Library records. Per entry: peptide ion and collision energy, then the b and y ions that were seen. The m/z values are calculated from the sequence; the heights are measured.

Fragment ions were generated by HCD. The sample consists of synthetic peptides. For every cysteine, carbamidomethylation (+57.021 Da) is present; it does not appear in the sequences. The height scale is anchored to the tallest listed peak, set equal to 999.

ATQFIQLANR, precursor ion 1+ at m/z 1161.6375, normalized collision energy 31
448.219; 999 [b4]
175.119; 815 [y1]
561.303; 659 [b5]
301.151; 550 [b3]
802.446; 401 [b7]
689.362; 391 [b6]
360.199; 227 [y3]
601.342; 156 [y5]
473.283; 129 [y4]

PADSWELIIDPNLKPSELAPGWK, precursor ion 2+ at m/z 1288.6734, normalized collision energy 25
1436.790; 999 [y13]
1140.557; 871 [b10]
487.266; 690 [y4]
912.446; 437 [b8]
799.362; 339 [b7]
984.515; 330 [y9]
1551.817; 321 [y14]
1025.530; 264 [b9]
1664.901; 152 [y15]
686.278; 145 [b6]
558.303; 130 [y5]
1147.115; 128 [y20(2+)]
1592.832; 91 [b14]
1777.985; 81 [y16]
1112.610; 66 [y10]
1215.621; 54 [b22(2+)]
557.235; 47 [b5]
1464.737; 42 [b13]
1010.559; 37 [y18(2+)]
1891.069; 35 [y17]

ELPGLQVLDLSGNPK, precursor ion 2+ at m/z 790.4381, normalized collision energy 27
669.375; 999 [y13(2+)]
843.457; 75 [y8]
1070.584; 64 [y10]
942.525; 63 [y9]
1337.742; 43 [y13]
730.373; 42 [y7]
244.166; 27 [y2]
615.346; 23 [y6]
502.262; 21 [y5]
243.134; 18 [b2]
1240.690; 17 [y12]
510.292; 14 [b5]
415.230; 13 [y4]
725.917; 11 [y14(2+)]
737.419; 10 [b7]
397.208; 10 [b4]
638.351; 8 [b6]
1183.668; 8 [y11]
358.208; 6 [y3]
592.338; 3 [y11(2+)]
850.503; 3 [b8]
1078.614; 2 [b10]
1336.711; 2 [b13]
535.796; 2 [y10(2+)]
147.113; 2 [y1]
965.530; 1 [b9]
1165.646; 1 [b11]

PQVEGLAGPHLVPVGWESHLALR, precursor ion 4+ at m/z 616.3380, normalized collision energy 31
226.119; 999 [b2]
746.411; 749 [y21(3+)]
632.844; 677 [y11(2+)]
713.388; 379 [y20(3+)]
696.415; 362 [y6]
472.324; 302 [y4]
599.833; 300 [b12(2+)]
493.756; 295 [b10(2+)]
348.711; 290 [y6(2+)]
325.187; 246 [b3]
359.240; 233 [y3]
534.783; 229 [y9(2+)]
670.374; 229 [y19(3+)]
550.298; 214 [b11(2+)]
825.458; 200 [y7]
609.383; 182 [y5]
305.195; 172 [y5(2+)]
682.378; 169 [y12(2+)]
726.404; 166 [b15(2+)]
613.672; 143 [y17(3+)]
1264.680; 138 [y11]
175.119; 128 [y1]
1068.558; 125 [y9]
506.272; 121 [y8(2+)]
884.486; 108 [y16(2+)]
589.993; 103 [y16(3+)]
413.233; 95 [y7(2+)]
789.097; 93 [y22(3+)]
920.005; 91 [y17(2+)]
1069.579; 90 [y20(2+)]
570.986; 78 [y15(3+)]
454.230; 76 [b4]
584.317; 70 [y10(2+)]
624.335; 69 [b6]
1005.058; 68 [y19(2+)]
1198.658; 51 [b12]
697.893; 49 [b14(2+)]
819.444; 49 [b16(2+)]
807.449; 48 [y14(2+)]
1011.537; 47 [y8]
855.976; 46 [y15(2+)]
288.203; 45 [y2]
702.037; 45 [b20(3+)]
738.920; 44 [y13(2+)]
664.343; 39 [b19(3+)]
538.635; 37 [y14(3+)]
883.965; 31 [b17(2+)]
648.359; 27 [b13(2+)]
1167.627; 25 [y10]
725.716; 25 [b21(3+)]
511.251; 24 [b5]
695.372; 23 [b7]
422.231; 20 [y11(3+)]

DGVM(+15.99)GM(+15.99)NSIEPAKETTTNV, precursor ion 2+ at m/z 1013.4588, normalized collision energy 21
960.500; 999 [y9]
1066.418; 806 [b10]
954.919; 575 [b18(2+)]
1089.542; 477 [y10]
897.898; 375 [b17(2+)]
937.375; 368 [b9]
877.900; 287 [y16(2+)]
333.177; 224 [y3]
434.225; 184 [y4]
1592.693; 173 [b15]
1693.741; 160 [b16]
419.159; 141 [b4]
847.374; 137 [b16(2+)]
1607.758; 135 [y15]
792.410; 126 [y7]
1202.626; 115 [y11]
623.216; 109 [b6]
232.129; 103 [y2]
737.259; 97 [b7]
1289.658; 95 [y12]
1491.645; 92 [b14]
1234.508; 89 [b12]
1403.701; 88 [y13]
927.435; 87 [y17(2+)]
824.291; 68 [b8]
535.272; 66 [y5]
796.850; 64 [b15(2+)]
1362.603; 53 [b13]
664.315; 47 [y6]
476.181; 36 [b5]

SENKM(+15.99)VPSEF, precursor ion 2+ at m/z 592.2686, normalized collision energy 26
705.324; 999 [b6]
479.214; 859 [y4]
166.086; 266 [y1]
1018.451; 234 [b9]
509.729; 217 [b9(2+)]
217.082; 217 [b2]
967.455; 188 [y8]
889.408; 143 [b8]
802.376; 106 [b7]
606.255; 94 [b5]
401.692; 84 [b7(2+)]
295.129; 77 [y2]
382.161; 53 [y3]
578.282; 49 [y5]
445.208; 49 [b8(2+)]
853.412; 49 [y7]
459.220; 44 [b4]
484.231; 22 [y8(2+)]
353.165; 20 [b6(2+)]
331.125; 18 [b3]
548.753; 12 [y9(2+)]
725.317; 9 [y6]

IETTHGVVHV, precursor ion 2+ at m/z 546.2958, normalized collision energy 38
255.145; 999 [y2]
243.134; 488 [b2]
510.303; 339 [y5]
738.378; 315 [b7]
647.362; 303 [y6]
837.446; 260 [b8]
849.458; 248 [y8]
354.214; 238 [y3]
118.086; 205 [y1]

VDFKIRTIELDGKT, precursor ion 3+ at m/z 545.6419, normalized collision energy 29
768.425; 999 [y13(2+)]
710.912; 940 [y12(2+)]
665.872; 939 [b11(2+)]
215.103; 578 [b2]
573.330; 539 [y10(2+)]
120.066; 533 [y1]
637.377; 499 [y11(2+)]
694.383; 433 [b12(2+)]
305.182; 417 [y3]
758.430; 313 [b13(2+)]
551.816; 227 [b9(2+)]
420.209; 194 [y4]
662.336; 159 [y6]
608.358; 125 [b10(2+)]
487.295; 124 [b8(2+)]
248.160; 109 [y2]
516.788; 109 [y9(2+)]
1102.625; 101 [b9]
430.753; 100 [b7(2+)]
533.293; 92 [y5]
362.171; 87 [b3]
380.229; 87 [b6(2+)]
603.350; 58 [b5]
1215.710; 55 [b10]
973.583; 53 [b8]
860.499; 52 [b7]
1387.758; 50 [b12]

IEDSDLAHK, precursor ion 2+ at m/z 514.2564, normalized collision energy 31
785.379; 999 [y7]
914.421; 688 [y8]
243.134; 401 [b2]
284.172; 240 [y2]
670.352; 227 [y6]
468.293; 112 [y4]
355.209; 95 [y3]
457.714; 71 [y8(2+)]
583.320; 62 [y5]
147.113; 57 [y1]
358.161; 53 [b3]
393.193; 36 [y7(2+)]
335.680; 23 [y6(2+)]
560.220; 20 [b5]
881.400; 18 [b8]
673.304; 7 [b6]

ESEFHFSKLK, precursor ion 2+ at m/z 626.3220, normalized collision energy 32
147.113; 999 [y1]
622.392; 827 [y5]
759.451; 827 [y6]
561.801; 554 [y9(2+)]
260.197; 516 [y2]
475.324; 445 [y4]
906.520; 435 [y7]
380.229; 309 [y6(2+)]
630.252; 307 [b5]
453.763; 298 [y7(2+)]
992.447; 273 [b8]
346.124; 271 [b3]
777.320; 248 [b6]
1105.531; 222 [b9]
217.082; 193 [b2]
1035.562; 157 [y8]
518.285; 144 [y8(2+)]
864.352; 138 [b7]
388.292; 98 [y3]
553.269; 92 [b9(2+)]
1122.594; 56 [y9]

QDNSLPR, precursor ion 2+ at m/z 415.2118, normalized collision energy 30
272.172; 999 [y2]
175.119; 471 [y1]
586.331; 370 [y5]
385.256; 246 [y3]
472.288; 240 [y4]
701.358; 190 [y6]
244.093; 27 [b2]

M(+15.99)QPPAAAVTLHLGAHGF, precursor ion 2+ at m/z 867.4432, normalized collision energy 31
729.896; 999 [y15(2+)]
1458.785; 237 [y15]
276.101; 153 [b2]
1361.732; 140 [y14]
681.370; 127 [y14(2+)]
738.368; 107 [y7]
360.167; 95 [y3]
1122.605; 89 [y11]
952.500; 87 [y9]
373.154; 73 [b3]
1051.568; 69 [y10]
1193.643; 68 [y12]
601.309; 67 [y6]
1264.680; 59 [y13]
488.225; 53 [y5]
851.452; 43 [y8]
431.204; 19 [y4]
784.904; 15 [b16(2+)]
597.325; 12 [y12(2+)]
612.281; 10 [b6]
1246.661; 9 [b12]
470.207; 9 [b4]

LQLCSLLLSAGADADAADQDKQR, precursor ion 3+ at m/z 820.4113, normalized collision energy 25
242.150; 999 [b2]
1109.542; 948 [y21(2+)]
759.843; 657 [y15(2+)]
872.927; 616 [y17(2+)]
816.385; 583 [y16(2+)]
1053.000; 516 [y20(2+)]
972.985; 390 [y19(2+)]
355.234; 287 [b3]
680.808; 232 [y13(2+)]
716.327; 206 [y14(2+)]
929.469; 189 [y18(2+)]
715.381; 116 [b6]
674.358; 98 [y5]
828.465; 91 [b7]
1117.523; 89 [y10]
931.459; 84 [y8]
515.265; 71 [b4]
789.385; 62 [y6]
1360.609; 59 [y13]
602.297; 56 [b5]
175.119; 54 [y1]
431.272; 52 [y3]
652.297; 47 [y12(2+)]
941.549; 46 [b8]
860.422; 40 [y7]
559.265; 39 [y10(2+)]
1518.678; 37 [y15]
466.233; 35 [y8(2+)]
1232.550; 32 [y11]
1431.646; 30 [y14]
1303.587; 27 [y12]
616.779; 25 [y11(2+)]
303.178; 21 [y2]
546.299; 20 [y4]
430.715; 16 [y7(2+)]
337.683; 14 [y5(2+)]
395.196; 12 [y6(2+)]

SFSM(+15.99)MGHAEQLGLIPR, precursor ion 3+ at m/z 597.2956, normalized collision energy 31
778.390; 999 [y14(2+)]
555.361; 959 [y5]
272.172; 378 [y2]
668.445; 346 [y6]
996.584; 246 [y9]
235.108; 243 [b2]
385.256; 220 [y3]
925.547; 220 [y8]
661.356; 193 [y12(2+)]
734.874; 184 [y13(2+)]
567.325; 155 [y10(2+)]
796.504; 151 [y7]
498.340; 144 [y4]
595.836; 121 [y11(2+)]
175.119; 112 [y1]
994.376; 103 [b9]
1122.434; 91 [b10]
322.140; 78 [b3]
1190.664; 62 [y11]
1133.643; 59 [y10]
561.721; 56 [b10(2+)]
1321.704; 40 [y12]
851.924; 39 [y15(2+)]